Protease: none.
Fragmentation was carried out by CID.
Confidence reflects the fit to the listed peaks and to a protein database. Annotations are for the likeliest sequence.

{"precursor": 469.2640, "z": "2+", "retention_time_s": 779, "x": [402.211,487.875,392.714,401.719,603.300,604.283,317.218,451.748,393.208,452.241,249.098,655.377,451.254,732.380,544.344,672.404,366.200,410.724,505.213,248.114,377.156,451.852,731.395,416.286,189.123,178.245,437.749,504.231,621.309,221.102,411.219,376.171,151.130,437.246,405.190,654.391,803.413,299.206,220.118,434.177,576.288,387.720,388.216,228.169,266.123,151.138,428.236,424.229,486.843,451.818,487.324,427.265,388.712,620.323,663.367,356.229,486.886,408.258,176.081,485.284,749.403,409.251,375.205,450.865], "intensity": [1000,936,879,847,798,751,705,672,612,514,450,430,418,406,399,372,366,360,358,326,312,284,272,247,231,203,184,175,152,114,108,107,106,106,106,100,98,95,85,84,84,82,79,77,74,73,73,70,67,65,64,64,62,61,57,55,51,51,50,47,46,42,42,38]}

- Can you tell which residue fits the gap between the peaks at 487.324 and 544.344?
  Gap 57.020: glycine (G), residue mass 57.021.

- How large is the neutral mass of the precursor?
  The neutral mass is 936.513 Da, from (m/z − 1.00728) × 2.

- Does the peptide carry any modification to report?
  No.

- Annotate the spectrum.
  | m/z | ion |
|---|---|
| 189.123 | y2+ +AV |
| 317.218 | y3+ +K |
| 416.286 | y4+ +V |
| 487.324 | y5+ +A |
| 544.344 | y6+ +G |
| 672.404 | y7+ +Q |
| 266.123 | b2+ +QH |
| 621.309 | b6+ |
| 749.403 | b7+ +K |
| 375.205 | b7++ |
| 410.724 | b8++ +A |
| 299.206 | y3-H2O+ |
| 655.377 | y7-NH3+ |
| 248.114 | b2-H2O+ |
| 249.098 | b2-NH3+ |
| 376.171 | b3-H2O+ |
| 377.156 | b3-NH3+ |
| 434.177 | b4-NH3+ |
| 504.231 | b5-H2O+ |
| 505.213 | b5-NH3+ |
| 603.300 | b6-H2O+ |
| 604.283 | b6-NH3+ |
| 731.395 | b7-H2O+ |
| 732.380 | b7-NH3+ |
| 366.200 | b7-H2O++ |
| 803.413 | b8-NH3+ |
| 401.719 | b8-H2O++ |
| 402.211 | b8-NH3++ |
| 228.169 | int VK |
| 356.229 | int GAVK |

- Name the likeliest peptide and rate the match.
    QHQGAVKAV, very strong, 99%

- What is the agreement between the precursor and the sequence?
  Theoretical m/z 469.2643; mass error -0.7 ppm.

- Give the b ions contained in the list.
  b2, b6, b7 and b8.